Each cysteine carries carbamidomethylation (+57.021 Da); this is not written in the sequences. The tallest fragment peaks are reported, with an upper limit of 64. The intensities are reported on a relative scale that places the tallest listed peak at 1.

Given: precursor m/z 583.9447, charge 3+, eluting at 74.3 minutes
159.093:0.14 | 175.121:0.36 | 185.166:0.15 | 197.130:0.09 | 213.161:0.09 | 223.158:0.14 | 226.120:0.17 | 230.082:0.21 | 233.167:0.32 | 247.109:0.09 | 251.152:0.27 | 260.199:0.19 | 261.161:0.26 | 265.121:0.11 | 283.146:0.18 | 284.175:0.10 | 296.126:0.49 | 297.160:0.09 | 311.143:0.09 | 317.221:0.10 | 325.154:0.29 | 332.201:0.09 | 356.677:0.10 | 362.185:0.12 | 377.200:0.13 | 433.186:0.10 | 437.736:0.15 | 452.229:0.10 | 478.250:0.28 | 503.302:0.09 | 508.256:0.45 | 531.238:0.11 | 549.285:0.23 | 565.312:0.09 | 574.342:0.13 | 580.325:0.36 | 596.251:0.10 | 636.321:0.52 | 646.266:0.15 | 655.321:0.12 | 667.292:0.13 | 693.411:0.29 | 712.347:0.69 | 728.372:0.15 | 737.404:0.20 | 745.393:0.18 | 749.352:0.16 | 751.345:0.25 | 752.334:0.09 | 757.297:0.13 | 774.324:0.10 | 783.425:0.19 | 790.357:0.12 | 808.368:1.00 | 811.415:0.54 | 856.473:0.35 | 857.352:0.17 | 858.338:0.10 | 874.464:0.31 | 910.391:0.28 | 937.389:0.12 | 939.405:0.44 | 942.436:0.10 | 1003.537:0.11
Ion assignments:
175.121 y1
377.200 y3
478.250 y4
549.285 y5
636.321 y6
751.345 y7
808.368 y8
939.405 y9
251.152 b2
508.256 b4
655.321 b5
712.347 b6
356.677 b6²⁺
811.415 b7
790.357 y8-H2O
362.185 b3-H2O
223.158 a2
783.425 a7
Match: HLEQFGVMGDSATAMR
Estimated confidence: very high, 99%
Monoisotopic mass: 1748.7974 Da | Precursor mass error: +8.5 ppm | Share of listed intensity explained: 44% | Bond coverage: 12 of 15 | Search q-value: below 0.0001 | Stretches of unproven order: H1-L2, E3-Q4, A14-M15

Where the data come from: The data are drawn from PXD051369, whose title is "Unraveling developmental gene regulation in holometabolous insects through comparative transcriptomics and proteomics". The origin of the sample is Bombyx mori. enzyme=trypsin. How were the spectra acquired? On Orbitrap Exploris 480, using HCD.